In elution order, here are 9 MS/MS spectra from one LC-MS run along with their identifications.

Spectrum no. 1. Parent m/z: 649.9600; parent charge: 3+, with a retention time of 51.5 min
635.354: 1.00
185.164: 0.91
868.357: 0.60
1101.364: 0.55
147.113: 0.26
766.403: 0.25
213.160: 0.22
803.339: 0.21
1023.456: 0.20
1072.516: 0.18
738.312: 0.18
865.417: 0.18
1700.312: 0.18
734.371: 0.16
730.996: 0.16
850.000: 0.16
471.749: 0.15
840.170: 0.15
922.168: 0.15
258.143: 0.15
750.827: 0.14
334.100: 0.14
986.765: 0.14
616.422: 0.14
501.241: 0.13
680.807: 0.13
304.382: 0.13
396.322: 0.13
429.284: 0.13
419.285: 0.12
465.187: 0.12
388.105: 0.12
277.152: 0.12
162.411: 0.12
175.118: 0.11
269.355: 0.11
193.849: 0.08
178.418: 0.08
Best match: VIMEDC[Carbamidomethyl]QAHNDPYVTR
How sure: good, 90%
Next best: none in contention
PTMs: carbamidomethylation on C6; Calculated mass: 1946.8615 Da; Share of listed intensity explained: 42%; Bonds covered: 7 of 15; Measured neutral mass: 1946.858 Da
Labelled peaks:
175.118,y1 +R
635.354,y5
501.241,y8++ +HND
1072.516,y9 +A
680.807,y11++ +C[Carbamidomethyl]Q
738.312,y12++ +D
868.357,y14++ +ME
213.160,b2 +VI
185.164,a2

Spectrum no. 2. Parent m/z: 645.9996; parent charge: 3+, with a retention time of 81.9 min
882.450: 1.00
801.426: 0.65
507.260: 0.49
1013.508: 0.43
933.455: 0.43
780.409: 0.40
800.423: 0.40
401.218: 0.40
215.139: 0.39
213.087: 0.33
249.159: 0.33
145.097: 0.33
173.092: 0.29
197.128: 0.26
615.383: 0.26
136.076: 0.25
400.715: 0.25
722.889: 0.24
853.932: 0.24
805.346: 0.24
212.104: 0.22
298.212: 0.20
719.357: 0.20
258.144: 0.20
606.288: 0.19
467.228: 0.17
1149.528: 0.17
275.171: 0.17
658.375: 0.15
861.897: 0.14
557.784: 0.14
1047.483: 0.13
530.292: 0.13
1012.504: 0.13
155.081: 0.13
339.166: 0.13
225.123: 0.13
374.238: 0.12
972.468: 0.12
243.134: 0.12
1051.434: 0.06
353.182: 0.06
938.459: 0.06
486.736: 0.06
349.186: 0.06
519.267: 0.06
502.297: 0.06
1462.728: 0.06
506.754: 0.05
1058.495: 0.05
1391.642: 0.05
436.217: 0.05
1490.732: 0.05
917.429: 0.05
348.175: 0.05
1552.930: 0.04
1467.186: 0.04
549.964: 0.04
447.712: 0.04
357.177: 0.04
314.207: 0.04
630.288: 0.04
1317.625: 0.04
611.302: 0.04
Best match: ATGFDESRAESAVLQVQK
How sure: firm, 99%
Next best: none in contention
PTMs: none; Calculated mass: 1934.9698 Da; Share of listed intensity explained: 32%; Bonds covered: 9 of 17; Measured neutral mass: 1934.977 Da
Labelled peaks:
275.171,y2 +QK
374.238,y3 +V
502.297,y4 +Q
615.383,y5 +L
658.375,y12++
722.889,y13++ +E
780.409,y14++ +D
853.932,y15++ +F
882.450,y16++ +G
173.092,b2 +AT
258.144,y2-NH3
155.081,b2-H2O
212.104,b3-H2O
145.097,a2

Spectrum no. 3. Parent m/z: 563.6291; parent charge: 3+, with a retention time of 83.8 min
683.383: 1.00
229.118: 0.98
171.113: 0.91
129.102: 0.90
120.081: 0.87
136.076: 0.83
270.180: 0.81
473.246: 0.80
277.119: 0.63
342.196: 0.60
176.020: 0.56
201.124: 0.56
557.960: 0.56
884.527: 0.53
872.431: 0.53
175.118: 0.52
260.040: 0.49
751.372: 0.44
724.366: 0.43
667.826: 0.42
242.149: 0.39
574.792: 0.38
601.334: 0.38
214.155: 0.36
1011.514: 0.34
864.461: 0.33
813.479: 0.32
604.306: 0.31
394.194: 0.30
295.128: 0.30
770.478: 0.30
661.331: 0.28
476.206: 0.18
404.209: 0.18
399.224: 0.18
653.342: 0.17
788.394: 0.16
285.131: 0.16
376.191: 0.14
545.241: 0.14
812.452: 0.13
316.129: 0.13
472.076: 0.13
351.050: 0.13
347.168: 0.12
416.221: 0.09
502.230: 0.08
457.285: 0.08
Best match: QLIADHFLFKEGDR
How sure: firm, 98%
Next best: none in contention
PTMs: none; Calculated mass: 1687.8682 Da; Share of listed intensity explained: 32%; Bonds covered: 10 of 13; Measured neutral mass: 1687.865 Da
Labelled peaks:
175.118,y1 +R
347.168,y3 +GD
476.206,y4 +E
604.306,y5 +K
751.372,y6 +F
376.191,y6++
864.461,y7 +L
1011.514,y8 +F
574.792,y9++ +H
667.826,y11++ +AD
724.366,y12++ +I
242.149,b2 +QL
661.331,b6-NH3
404.209,b7-H2O++
214.155,a2
557.960,prec-NH3+++
120.081,Imm-F

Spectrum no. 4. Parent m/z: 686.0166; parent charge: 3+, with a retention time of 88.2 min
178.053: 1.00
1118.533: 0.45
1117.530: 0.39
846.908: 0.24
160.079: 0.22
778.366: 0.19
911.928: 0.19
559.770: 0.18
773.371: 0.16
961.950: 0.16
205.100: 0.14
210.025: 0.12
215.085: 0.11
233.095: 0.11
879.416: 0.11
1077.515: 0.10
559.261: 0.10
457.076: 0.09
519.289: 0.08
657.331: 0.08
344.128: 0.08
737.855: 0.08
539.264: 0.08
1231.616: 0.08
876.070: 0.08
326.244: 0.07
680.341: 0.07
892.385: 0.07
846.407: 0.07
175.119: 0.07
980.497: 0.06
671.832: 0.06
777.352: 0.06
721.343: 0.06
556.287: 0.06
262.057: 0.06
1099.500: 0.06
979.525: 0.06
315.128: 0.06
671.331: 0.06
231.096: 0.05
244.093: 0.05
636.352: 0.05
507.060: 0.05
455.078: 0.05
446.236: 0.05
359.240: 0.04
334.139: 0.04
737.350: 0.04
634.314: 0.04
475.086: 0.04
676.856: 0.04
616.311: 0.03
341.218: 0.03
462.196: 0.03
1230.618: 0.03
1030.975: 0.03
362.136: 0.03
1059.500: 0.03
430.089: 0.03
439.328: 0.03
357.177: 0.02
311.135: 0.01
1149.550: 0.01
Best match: KFAAFALTEPTTGSDASSVR
How sure: good, 90%
Next best: none in contention
PTMs: none; Calculated mass: 2055.0273 Da; Share of listed intensity explained: 21%; Bonds covered: 8 of 19; Measured neutral mass: 2055.028 Da
Labelled peaks:
175.119,y1 +R
519.289,y5
634.314,y6 +D
721.343,y7 +S
778.366,y8 +G
879.416,y9 +T
1077.515,y11 +PT
539.264,y11++
636.352,b6
979.525,b9 +LTE
616.311,y6-H2O
1059.500,y11-H2O
737.855,y15-NH3++
846.407,y17-H2O++
846.908,y17-NH3++
680.341,prec-NH3+++
357.177,internal PTTG
Further peaks fit a co-eluting peptide: MTEFADQLPKDEC[Carbamidomethyl]EALR, 3+, precursor 684.98. Ions: b2 233.095, y3 359.240, b3 362.136, y6 777.352, y7 892.385, y9 1117.530, y10 1230.618

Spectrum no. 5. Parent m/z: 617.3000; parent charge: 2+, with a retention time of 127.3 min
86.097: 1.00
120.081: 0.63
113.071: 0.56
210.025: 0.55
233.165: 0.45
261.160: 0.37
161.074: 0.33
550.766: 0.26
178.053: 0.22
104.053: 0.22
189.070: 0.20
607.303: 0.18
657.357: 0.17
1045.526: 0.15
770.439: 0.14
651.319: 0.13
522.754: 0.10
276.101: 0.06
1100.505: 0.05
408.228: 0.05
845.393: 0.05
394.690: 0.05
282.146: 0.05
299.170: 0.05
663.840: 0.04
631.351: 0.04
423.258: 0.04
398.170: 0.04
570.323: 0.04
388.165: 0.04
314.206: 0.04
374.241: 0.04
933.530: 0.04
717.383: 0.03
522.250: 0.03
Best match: GMSGMISFYLK
How sure: good, 90%
Next best: none in contention
PTMs: none; Calculated mass: 1232.5934 Da; Share of listed intensity explained: 47%; Bonds covered: 6 of 10; Measured neutral mass: 1232.585 Da
Labelled peaks:
423.258,y3 +YLK
570.323,y4 +F
657.357,y5 +S
770.439,y6 +I
1045.526,y9 +SGM
189.070,b2 +GM
276.101,b3 +S
161.074,a2
398.170,internal SFY
86.097,Imm-L/I
104.053,Imm-M
120.081,Imm-F

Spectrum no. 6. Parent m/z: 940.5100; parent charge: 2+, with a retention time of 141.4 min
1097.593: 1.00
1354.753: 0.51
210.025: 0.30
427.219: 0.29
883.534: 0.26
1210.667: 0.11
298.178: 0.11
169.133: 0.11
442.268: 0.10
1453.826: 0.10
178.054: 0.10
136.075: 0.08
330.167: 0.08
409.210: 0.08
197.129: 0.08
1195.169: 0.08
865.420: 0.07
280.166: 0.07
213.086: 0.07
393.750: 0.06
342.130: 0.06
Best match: PVTEVGSLPELNNILER
How sure: good, 90%
Next best: none in contention
PTMs: none; Calculated mass: 1879.0051 Da; Share of listed intensity explained: 68%; Bonds covered: 6 of 16; Measured neutral mass: 1879.005 Da
Labelled peaks:
1097.593,y9
1210.667,y10 +L
1354.753,y12 +GS
1453.826,y13 +V
197.129,b2 +PV
298.178,b3 +T
427.219,b4 +E
280.166,b3-H2O
409.210,b4-H2O
169.133,a2
330.167,internal VTE

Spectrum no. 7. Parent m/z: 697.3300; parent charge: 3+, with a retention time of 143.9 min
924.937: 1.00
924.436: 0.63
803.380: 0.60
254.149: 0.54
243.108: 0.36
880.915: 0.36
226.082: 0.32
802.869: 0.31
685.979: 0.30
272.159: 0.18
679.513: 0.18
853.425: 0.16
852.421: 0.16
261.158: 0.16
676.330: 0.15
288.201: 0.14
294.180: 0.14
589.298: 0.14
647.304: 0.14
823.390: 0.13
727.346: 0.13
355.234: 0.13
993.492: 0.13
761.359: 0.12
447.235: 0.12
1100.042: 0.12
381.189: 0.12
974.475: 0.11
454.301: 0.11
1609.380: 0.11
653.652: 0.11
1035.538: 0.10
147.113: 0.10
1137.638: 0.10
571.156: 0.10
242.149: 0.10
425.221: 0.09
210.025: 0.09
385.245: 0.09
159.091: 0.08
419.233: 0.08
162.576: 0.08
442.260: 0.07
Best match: NQSGVSEEALREFSMMFK
How sure: good, 90%
Next best: none in contention
PTMs: none; Calculated mass: 2088.9609 Da; Share of listed intensity explained: 39%; Bonds covered: 6 of 17; Measured neutral mass: 2088.968 Da
Labelled peaks:
147.113,y1 +K
294.180,y2 +F
425.221,y3 +M
802.869,y13++
880.915,y15++ +GV
924.436,y16++ +S
243.108,b2 +NQ
226.082,b2-NH3
924.937,y16++ M+1

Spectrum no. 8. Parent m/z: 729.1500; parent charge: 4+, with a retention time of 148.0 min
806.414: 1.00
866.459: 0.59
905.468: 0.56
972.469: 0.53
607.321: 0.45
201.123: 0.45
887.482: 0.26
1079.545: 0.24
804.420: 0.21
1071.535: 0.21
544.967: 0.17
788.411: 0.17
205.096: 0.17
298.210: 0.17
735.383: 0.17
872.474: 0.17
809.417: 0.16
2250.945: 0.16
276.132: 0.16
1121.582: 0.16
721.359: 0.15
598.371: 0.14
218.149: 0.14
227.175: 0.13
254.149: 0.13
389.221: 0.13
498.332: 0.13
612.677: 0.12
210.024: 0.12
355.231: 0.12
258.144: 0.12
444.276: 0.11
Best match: TVVNQPAVKEVLGEVSLASSVAQFNQAK
How sure: good, 90%
Next best: none in contention
PTMs: none; Calculated mass: 2912.5607 Da; Share of listed intensity explained: 53%; Bonds covered: 7 of 27; Measured neutral mass: 2912.571 Da
Labelled peaks:
218.149,y2 +AK
607.321,y5 +FNQ
735.383,y6 +Q
806.414,y7 +A
905.468,y8 +V
1079.545,y10 +SS
201.123,b2 +TV
809.417,y16-H2O++
866.459,y17-NH3++
258.144,internal KE
276.132,internal QF

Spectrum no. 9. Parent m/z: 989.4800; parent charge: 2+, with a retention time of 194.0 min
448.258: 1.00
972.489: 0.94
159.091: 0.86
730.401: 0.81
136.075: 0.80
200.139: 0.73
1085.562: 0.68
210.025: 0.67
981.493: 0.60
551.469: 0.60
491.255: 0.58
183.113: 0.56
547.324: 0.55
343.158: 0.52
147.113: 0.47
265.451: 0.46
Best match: QVDWNSYLFDYVMGIK
How sure: good, 90%
Next best: none in contention
PTMs: none; Calculated mass: 1976.9342 Da; Share of listed intensity explained: 61%; Bonds covered: 6 of 15; Measured neutral mass: 1976.945 Da
Labelled peaks:
147.113,y1 +K
448.258,y4 +MGI
547.324,y5 +V
972.489,y8 +FDY
1085.562,y9 +L
343.158,b3 +QVD
200.139,a2
136.075,Imm-Y
159.091,Imm-W

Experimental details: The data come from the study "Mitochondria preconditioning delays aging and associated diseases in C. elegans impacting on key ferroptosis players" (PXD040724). The analysed material came from Caenorhabditis elegans. Conditions of this sample: material: whole worms; extract: tryptic digest of worm lysate. The peptides come from proteins digested with trypsin. Instrument for these spectra: Q Exactive.